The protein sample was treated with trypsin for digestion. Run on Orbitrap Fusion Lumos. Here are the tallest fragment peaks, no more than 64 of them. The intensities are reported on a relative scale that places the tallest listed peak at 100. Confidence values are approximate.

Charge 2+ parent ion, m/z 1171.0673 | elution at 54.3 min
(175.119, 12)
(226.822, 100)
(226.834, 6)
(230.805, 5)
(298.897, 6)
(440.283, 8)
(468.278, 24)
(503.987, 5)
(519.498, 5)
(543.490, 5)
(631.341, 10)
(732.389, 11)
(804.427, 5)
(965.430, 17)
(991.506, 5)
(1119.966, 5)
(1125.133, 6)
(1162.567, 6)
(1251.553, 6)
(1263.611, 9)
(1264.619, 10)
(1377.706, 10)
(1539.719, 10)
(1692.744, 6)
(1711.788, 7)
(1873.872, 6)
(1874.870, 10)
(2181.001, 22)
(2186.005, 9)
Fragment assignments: y1 +R (175.119) | y9 (965.430) | y18 (1873.872) | b1 +[+304.2071]-Y (468.278) | b2 +Y (631.341) | b3 +T (732.389) | b6 +ATS (991.506) | b9 +SGQ (1263.611) | a1 (440.283) | b9 iso1 (1264.619) | y18 iso1 (1874.870)
Matches:
1) [+304.2071]-YYTATSSGQLPSGSSPYDR | probable, 90%
Formula: C96[13C]7H154N24[15N]2O36
Calculated mass: 2340.1195 Da
Intensity explained: 35%
Cleavages seen: 7 of 18
Measured neutral mass: 2340.120 Da
Order taken from the database: A4-S6, S7-Q9, P11-D18